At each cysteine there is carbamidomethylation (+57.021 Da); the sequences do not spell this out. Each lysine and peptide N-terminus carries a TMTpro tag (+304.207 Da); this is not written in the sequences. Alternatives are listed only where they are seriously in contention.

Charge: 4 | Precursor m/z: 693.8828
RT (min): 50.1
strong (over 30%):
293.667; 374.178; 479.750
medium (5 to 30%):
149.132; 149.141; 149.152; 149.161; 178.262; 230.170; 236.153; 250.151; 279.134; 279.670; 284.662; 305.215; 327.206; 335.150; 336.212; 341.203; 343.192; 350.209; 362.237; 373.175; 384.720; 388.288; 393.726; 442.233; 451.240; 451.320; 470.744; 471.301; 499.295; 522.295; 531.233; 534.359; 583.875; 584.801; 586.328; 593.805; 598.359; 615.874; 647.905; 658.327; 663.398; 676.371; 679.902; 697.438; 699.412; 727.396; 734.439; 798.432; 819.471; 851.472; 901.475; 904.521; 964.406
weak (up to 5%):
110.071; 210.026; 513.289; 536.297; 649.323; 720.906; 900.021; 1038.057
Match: GHSLSDGLDEVQKAEM(ox)K - 0.99
Modifications: oxidation on M16
Share of listed intensity explained: 62%
Cleavages seen: 16 of 16
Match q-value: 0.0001
Protein: Metaxin-2 (Mtx2, O88441)
Position in protein: 96-112
Species: Mus musculus
Precursor neutral mass: 2771.502 Da
Residues the ladder does not order: none
Annotated peaks: 479.750 = b7 2+ | 293.667 = b3 2+ | 373.175 = internal-LSDG | 593.805 = b9 2+ | 451.320 = y1 | 284.662 = b3-H2O 2+ | 658.327 = b10 2+ | 451.240 = b6 2+ | 250.151 = b2 2+ | 305.215 = whole tag | 586.328 = b3 | 499.295 = b2 | 819.471 = y9-CH4SO 2+ | 350.209 = b4 2+ | 615.874 = y5 2+ | 734.439 = y4-CH4SO | 442.233 = b6-H2O 2+ | 470.744 = b7-H2O 2+ | 679.902 = y6 2+ | 851.472 = y9 2+ | 393.726 = b5 2+ | 384.720 = b5-H2O 2+ | 598.359 = y2 | 798.432 = y4 | 534.359 = y2-CH4SO | 647.905 = y6-CH4SO 2+ | 727.396 = y3 | 362.237 = b1 | 341.203 = b4-H2O 2+ | 699.412 = b4 | 663.398 = y3-CH4SO | 584.801 = b9-H2O 2+ | 583.875 = y5-CH4SO 2+ | 471.301 = a2 | 901.475 = b6 | 536.297 = b8 2+ | 110.071 = immonium H | 649.323 = b10-H2O 2+

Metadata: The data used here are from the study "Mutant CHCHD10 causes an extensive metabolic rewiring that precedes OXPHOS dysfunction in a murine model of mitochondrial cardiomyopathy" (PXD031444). Organism: Mus musculus. Conditions of this sample: material: heart. The protease used was trypsin. Acquisition: HCD on Orbitrap Fusion Lumos.